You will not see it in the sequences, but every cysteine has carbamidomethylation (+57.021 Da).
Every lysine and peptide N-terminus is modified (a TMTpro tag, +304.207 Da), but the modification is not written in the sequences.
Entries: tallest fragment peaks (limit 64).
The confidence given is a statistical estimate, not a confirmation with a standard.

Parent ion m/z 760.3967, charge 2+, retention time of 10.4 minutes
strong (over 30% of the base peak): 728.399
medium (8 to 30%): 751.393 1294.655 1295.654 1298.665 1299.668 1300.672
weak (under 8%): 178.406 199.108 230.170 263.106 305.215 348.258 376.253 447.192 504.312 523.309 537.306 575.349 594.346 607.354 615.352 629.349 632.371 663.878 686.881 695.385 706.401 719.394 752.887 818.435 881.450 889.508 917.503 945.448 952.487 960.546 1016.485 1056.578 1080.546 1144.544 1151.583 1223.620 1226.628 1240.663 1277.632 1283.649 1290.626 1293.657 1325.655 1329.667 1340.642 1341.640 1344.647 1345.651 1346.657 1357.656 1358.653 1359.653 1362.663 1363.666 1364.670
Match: AQAGEGVRPSPM[Oxidation] (moderate, 80%); else AQAGEGVRPSP[Oxidation]M (very low, 20%)
The fragments leave the site open.
Source protein: Pyridoxal kinase (PDXK, O00764)
Location: 276-287
Taxon: Homo sapiens
Observed mass: 1518.779 Da
Fragment matches (top candidate):
mz,ion
728.399,precursor-CH4SO++
751.393,precursor-H2O++
537.306,b8++
376.253,b1+
263.106,y2+
1056.578,b8-NH3+
1080.546,y11-CH4SO+
695.385,y7-CH4SO+
504.312,b2+
952.487,y10-CH4SO+
917.503,b7+
575.349,b3+
818.435,b6+
881.450,y9-CH4SO+
199.108,y2-CH4SO+
889.508,a7+
348.258,a1+
305.215,tag ion
1144.544,y11+
447.192,y4+
1016.485,y10+
629.349,b10++
945.448,y9+
1240.663,b10-NH3+
632.371,b4+

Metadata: Origin (species): Homo sapiens. Digestion was done with trypsin. MS/MS on Orbitrap Fusion Lumos, fragmentation by HCD.